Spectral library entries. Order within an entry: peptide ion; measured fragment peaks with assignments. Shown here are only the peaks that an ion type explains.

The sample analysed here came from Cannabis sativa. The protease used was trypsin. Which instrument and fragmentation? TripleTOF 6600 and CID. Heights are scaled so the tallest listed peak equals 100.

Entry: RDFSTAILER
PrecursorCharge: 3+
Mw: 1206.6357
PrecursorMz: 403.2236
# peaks
791.4056  5% (b7)
678.3103  41% (b6)
601.3587  22% (y5)
589.2739  14% (b5-18)
530.3302  65% (y4)
506.2371  19% (b4)
419.2014  9% (b3)
417.2465  100% (y3)
391.2048  10% (a3)
330.6576  5% (b6-18^2+)
304.1642  19% (y2)
265.6727  5% (y4^2+)
175.1174  6% (y1)
120.0798  29% (imm(F))
END
Probability correct: 99%